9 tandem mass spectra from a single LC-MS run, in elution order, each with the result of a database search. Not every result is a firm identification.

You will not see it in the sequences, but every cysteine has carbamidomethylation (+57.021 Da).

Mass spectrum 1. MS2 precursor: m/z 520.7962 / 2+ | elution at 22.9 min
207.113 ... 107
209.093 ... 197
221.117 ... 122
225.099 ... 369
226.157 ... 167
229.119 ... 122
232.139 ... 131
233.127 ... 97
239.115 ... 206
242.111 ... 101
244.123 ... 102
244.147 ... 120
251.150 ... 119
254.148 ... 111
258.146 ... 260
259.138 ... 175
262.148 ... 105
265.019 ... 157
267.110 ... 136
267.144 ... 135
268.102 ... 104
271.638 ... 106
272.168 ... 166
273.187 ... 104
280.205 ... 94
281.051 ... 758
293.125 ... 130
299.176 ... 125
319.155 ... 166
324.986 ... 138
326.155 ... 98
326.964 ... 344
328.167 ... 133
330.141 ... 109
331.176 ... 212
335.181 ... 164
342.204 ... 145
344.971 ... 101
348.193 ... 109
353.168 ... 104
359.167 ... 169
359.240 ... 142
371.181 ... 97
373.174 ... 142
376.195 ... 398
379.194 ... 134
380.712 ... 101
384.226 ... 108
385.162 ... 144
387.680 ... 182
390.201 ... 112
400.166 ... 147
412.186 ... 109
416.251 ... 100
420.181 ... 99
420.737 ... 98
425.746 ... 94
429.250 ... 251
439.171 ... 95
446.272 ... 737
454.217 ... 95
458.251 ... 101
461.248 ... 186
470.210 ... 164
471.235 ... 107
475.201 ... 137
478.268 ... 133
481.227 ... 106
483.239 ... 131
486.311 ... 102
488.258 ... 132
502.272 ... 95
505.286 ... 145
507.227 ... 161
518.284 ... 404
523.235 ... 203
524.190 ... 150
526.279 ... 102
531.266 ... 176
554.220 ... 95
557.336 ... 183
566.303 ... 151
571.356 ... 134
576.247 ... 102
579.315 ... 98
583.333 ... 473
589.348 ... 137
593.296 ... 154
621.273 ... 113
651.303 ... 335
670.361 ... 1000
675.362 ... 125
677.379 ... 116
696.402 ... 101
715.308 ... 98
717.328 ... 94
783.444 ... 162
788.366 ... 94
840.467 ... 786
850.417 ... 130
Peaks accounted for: b(3) = 258.15 | y(3) = 359.24 | y(8) 2+ = 420.74 | y(4) = 446.27 | y(5)-NH3 = 566.30 | y(5) = 583.33 | y(6) = 670.36 | y(7) = 783.44 | y(8) = 840.47
Potential peptides: {"SLGLSHSLAR": "99%"}

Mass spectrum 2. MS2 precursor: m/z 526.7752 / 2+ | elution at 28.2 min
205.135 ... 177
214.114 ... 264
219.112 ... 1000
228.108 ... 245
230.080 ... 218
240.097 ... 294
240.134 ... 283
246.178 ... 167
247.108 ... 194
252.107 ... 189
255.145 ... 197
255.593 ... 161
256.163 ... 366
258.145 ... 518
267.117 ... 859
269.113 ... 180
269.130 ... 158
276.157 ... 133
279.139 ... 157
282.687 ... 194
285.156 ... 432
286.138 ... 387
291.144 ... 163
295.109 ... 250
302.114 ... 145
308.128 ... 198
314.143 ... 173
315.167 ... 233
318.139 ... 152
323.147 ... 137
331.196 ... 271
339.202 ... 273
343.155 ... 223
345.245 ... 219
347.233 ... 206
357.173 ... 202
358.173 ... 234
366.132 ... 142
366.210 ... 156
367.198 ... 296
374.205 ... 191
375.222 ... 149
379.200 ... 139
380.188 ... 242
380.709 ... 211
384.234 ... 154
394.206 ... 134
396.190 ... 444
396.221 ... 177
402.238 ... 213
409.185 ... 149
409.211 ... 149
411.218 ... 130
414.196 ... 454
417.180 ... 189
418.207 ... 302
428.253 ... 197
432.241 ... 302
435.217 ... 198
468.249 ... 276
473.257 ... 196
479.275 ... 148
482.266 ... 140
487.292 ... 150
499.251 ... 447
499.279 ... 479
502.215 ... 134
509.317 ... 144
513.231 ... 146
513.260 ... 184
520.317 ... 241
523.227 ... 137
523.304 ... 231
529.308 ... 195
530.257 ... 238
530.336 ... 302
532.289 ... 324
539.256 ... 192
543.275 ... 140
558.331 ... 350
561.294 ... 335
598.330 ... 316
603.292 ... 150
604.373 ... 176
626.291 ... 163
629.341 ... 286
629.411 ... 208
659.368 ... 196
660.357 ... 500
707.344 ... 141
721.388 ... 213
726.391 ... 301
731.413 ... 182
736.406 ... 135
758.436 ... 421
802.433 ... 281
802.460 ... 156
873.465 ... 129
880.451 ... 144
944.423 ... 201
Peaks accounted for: y(2) = 246.18 | a(2) = 267.12 | b(2) = 295.11 | y(3) = 345.25 | b(4) = 523.23 | y(5) = 530.34 | y(6) = 659.37 | y(7) = 758.44
Potential peptides: {"YMVEQGVVK": "50%"}

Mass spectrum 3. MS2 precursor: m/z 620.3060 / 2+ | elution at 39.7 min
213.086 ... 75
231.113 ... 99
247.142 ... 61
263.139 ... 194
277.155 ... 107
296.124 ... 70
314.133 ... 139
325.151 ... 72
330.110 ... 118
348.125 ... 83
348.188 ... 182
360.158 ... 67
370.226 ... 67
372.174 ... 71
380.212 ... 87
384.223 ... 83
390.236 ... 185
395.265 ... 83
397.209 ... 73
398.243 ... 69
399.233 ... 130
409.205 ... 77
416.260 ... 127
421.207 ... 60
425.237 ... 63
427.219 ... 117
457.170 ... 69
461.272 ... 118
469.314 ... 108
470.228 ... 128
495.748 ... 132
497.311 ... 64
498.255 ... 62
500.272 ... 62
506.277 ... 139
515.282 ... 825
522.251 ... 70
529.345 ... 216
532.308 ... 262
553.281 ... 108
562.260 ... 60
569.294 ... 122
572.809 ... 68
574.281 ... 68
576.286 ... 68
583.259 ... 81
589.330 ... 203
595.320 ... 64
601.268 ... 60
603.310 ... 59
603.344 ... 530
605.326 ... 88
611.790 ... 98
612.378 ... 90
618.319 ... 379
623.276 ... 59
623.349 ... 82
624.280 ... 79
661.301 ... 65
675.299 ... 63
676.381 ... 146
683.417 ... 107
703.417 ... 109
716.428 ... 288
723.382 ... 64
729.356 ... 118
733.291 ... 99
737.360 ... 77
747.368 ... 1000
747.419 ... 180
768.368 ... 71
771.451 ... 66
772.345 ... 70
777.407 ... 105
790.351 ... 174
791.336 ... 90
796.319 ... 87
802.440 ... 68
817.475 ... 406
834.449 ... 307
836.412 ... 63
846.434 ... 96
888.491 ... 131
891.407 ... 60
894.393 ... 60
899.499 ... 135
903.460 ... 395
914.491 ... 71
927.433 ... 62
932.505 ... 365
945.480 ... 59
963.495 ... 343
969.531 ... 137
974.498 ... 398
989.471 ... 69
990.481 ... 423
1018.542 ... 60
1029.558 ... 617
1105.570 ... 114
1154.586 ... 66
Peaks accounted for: y(3)-NH3 = 399.23 | y(3) = 416.26 | y(4) = 529.35 | precursor-NH3 2+ = 611.79 | y(5)-CH4SO = 612.38 | y(5) = 676.38 | y(6)-CH4SO = 683.42 | y(6) = 747.42 | y(7) = 834.45 | y(8)-CH4SO = 899.50 | y(8)-H2O = 945.48 | y(8) = 963.50
Potential peptides: {"EFESAM(+15.99)LQLR": "90%"}

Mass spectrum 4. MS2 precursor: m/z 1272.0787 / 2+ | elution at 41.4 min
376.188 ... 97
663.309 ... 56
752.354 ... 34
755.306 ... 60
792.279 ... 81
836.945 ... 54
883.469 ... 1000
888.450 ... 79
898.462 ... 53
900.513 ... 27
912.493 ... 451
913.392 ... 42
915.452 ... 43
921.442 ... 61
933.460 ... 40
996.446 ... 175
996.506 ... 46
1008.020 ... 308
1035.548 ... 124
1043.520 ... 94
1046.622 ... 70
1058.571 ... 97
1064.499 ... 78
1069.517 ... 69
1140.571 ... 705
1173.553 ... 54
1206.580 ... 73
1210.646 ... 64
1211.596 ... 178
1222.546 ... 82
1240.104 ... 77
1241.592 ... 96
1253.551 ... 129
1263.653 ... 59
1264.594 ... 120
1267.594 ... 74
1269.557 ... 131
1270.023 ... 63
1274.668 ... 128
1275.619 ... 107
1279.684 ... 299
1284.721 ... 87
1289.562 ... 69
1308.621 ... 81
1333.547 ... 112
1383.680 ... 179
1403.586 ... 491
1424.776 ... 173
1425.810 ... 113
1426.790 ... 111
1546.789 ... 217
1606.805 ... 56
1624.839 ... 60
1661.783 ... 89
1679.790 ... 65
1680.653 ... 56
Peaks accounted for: y(5) = 663.31 | y(9) = 1043.52 | y(10) = 1140.57 | y(11) = 1211.60 | b(13) = 1403.59
Potential peptides: {"SSNQSPNQM(+15.99)NEVAPPPSVEEVMR": "60%"}

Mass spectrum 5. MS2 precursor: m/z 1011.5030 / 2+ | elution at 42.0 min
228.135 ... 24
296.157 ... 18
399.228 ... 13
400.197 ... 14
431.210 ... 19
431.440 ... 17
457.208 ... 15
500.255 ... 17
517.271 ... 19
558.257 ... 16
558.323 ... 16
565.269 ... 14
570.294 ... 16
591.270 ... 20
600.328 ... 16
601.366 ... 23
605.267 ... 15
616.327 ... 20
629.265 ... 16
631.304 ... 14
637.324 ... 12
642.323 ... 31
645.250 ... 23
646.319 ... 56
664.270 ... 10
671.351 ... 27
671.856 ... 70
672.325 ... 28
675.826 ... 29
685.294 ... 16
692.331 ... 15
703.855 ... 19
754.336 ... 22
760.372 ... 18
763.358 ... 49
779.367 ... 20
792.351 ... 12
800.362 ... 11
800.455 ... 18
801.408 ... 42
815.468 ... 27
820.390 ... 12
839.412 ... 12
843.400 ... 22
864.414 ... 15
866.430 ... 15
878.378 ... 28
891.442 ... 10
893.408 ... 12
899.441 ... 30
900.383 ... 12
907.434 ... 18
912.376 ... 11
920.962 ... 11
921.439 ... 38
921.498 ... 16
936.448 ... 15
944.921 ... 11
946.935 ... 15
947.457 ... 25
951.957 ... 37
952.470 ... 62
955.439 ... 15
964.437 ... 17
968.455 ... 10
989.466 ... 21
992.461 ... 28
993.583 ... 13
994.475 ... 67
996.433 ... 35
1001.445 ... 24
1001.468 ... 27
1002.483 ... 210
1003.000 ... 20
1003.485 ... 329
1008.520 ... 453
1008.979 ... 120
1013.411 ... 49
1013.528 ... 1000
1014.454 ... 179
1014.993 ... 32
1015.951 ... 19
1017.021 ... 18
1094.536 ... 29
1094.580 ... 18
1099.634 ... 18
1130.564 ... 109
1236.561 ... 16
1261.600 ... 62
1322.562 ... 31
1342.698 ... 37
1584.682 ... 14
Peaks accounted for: b(5) = 601.37 | y(7) = 763.36 | y(8) = 878.38 | y(18) 2+ = 947.46 | precursor-H2O 2+ = 1002.48 | precursor-NH3 2+ = 1003.00 | b(10)-H2O = 1013.53 | y(13) = 1322.56 | y(15) = 1584.68
Potential peptides: {"KPVLYVGGGCLN(+0.98)SSDELGR": "25%"}

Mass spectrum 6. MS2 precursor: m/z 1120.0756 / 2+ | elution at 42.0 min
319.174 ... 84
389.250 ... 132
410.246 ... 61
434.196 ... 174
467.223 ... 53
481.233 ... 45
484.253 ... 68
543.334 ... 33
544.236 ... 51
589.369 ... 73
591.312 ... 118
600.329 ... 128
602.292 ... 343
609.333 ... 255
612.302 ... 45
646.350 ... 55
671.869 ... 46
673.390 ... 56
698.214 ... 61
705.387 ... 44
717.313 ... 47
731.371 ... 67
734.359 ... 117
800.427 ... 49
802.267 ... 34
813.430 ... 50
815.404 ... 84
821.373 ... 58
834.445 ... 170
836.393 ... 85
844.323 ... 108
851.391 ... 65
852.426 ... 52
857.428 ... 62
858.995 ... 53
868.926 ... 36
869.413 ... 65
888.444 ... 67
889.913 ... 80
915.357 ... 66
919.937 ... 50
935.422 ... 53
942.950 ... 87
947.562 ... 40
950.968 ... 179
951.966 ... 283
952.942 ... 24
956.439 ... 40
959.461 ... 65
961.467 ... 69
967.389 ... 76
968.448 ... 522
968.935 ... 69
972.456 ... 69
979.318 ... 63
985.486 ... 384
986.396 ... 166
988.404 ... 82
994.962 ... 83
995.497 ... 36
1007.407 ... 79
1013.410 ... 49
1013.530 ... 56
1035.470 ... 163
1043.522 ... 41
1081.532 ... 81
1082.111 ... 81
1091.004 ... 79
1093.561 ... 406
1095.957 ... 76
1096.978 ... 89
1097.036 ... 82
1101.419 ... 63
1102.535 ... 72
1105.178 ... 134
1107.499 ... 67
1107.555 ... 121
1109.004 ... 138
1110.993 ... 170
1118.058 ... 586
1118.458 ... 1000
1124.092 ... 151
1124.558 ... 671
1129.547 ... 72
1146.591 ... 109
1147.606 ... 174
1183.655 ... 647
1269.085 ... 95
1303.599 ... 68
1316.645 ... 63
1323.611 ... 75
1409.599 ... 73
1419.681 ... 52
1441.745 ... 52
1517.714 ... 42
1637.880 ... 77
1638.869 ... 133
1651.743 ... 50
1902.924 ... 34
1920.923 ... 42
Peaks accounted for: y(3) = 319.17 | y(4) = 434.20 | y(6) = 602.29 | b(6) = 609.33 | b(8) = 834.45 | y(19) 2+ = 985.49 | y(11) = 1093.56 | b(11)-NH3 = 1129.55 | b(11) = 1146.59 | b(16) = 1637.88
Potential peptides: {"VGIPNQPQPSQPPSPIPAN(+0.98)GSR": "70%"}

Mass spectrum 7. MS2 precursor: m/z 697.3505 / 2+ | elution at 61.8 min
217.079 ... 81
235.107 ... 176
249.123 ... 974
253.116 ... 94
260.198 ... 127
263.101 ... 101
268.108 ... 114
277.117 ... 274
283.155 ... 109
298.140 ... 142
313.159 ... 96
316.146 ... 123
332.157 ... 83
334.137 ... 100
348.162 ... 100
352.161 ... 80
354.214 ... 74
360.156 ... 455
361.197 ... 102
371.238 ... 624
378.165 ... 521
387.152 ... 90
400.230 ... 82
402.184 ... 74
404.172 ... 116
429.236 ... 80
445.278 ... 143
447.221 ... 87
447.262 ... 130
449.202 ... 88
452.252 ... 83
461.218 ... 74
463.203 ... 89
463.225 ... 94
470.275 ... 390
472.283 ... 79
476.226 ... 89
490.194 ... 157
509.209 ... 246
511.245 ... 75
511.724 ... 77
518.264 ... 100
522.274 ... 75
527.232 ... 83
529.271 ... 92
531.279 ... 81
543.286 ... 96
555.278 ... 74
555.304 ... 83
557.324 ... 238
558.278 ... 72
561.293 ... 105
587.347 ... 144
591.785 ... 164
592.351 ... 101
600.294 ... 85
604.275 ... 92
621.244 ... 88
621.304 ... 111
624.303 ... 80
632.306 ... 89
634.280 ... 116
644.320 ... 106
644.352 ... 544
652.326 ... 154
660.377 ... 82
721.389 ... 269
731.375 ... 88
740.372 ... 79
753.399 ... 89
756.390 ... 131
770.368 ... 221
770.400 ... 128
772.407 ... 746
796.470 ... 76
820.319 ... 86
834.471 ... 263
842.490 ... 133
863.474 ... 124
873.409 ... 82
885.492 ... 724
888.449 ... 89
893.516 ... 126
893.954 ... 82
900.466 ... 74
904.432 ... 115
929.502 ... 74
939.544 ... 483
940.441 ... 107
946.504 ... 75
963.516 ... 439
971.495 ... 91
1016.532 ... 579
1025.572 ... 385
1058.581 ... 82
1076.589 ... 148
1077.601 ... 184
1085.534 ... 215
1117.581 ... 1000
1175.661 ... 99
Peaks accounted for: a(2) = 249.12 | b(2) = 277.12 | y(3)-NH3 = 354.21 | b(3)-H2O = 360.16 | y(3) = 371.24 | b(3) = 378.17 | b(4) = 509.21 | y(4) = 557.32 | b(5)-H2O = 604.28 | y(10)-NH3 2+ = 632.31 | y(5) = 644.35 | y(6) = 772.41 | y(7) = 885.49 | y(8) = 1016.53 | y(9) = 1117.58
Potential peptides: {"(+26.02)-SYTMLQSWPVR": "85%"}

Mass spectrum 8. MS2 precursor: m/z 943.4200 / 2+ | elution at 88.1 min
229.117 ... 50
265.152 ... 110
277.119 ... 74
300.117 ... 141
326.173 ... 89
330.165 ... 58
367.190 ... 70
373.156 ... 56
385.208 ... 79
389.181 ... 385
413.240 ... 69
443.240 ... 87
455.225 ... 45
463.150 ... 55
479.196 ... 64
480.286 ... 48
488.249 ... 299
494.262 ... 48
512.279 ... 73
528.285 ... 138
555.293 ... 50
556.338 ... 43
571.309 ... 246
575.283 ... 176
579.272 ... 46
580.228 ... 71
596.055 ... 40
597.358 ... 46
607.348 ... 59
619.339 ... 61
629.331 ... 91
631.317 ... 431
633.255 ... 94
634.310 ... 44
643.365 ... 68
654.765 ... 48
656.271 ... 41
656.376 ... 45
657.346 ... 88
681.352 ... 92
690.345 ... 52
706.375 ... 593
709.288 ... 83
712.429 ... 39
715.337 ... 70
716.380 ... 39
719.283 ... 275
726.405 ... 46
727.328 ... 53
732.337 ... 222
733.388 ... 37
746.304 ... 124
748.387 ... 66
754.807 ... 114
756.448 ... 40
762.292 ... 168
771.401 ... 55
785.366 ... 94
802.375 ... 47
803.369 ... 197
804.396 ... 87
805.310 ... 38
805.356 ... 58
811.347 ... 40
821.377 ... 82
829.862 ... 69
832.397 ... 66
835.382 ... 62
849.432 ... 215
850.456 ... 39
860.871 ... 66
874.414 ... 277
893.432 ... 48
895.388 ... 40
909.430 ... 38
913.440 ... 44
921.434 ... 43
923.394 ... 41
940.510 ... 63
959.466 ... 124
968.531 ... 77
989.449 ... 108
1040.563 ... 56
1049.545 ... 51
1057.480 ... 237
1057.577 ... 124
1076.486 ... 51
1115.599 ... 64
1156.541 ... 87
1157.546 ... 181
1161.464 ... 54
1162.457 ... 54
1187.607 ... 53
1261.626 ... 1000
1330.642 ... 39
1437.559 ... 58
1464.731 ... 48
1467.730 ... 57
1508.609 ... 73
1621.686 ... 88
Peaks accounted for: y(2) = 265.15 | b(4) = 463.15 | b(6) = 633.26 | b(7) = 762.29 | b(11) = 1161.46 | b(11) iso1 = 1162.46 | b(13) = 1437.56 | b(14) = 1508.61 | b(15) = 1621.69
Potential peptides: {"M(+15.99)DAEGLEGPNMFEALVF": "75%"}

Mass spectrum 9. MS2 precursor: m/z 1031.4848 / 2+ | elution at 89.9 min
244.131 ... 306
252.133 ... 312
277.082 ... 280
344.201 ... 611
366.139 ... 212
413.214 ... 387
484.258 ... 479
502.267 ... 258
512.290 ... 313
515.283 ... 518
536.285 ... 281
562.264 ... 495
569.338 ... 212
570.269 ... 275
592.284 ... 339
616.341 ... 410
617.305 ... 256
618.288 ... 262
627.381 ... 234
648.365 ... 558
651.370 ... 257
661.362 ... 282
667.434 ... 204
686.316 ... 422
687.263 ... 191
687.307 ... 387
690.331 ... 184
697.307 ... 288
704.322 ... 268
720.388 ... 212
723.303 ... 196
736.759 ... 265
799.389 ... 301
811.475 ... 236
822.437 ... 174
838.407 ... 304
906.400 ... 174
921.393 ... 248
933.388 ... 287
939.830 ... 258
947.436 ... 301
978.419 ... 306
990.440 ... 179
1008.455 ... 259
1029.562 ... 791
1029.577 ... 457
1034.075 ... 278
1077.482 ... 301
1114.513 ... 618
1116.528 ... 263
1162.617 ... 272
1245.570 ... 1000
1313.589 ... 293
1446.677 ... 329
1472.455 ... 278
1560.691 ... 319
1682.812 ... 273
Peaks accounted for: b(3) = 344.20 | b(4)-H2O = 413.21 | b(5)-H2O = 484.26 | b(5) = 502.27 | y(5) = 562.26 | b(6) = 617.31 | b(7)-H2O = 686.32 | b(7) = 704.32 | b(8)-H2O = 799.39 | y(7) = 838.41 | y(9) = 1114.51 | y(10) = 1245.57 | y(13) = 1560.69
Potential peptides: {"(+26.02)-VAFSADSIMFEYLDGGWK": "40%"}

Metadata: The sample is from Arabidopsis thaliana. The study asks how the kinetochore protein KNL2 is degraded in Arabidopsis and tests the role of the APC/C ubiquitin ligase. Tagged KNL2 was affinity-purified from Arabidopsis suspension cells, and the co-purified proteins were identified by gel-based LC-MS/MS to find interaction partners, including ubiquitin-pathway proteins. The sample: extract: IgG bead affinity purification, in-gel tryptic digest. Enzymatic digestion was performed using trypsin. Spectra from maXis.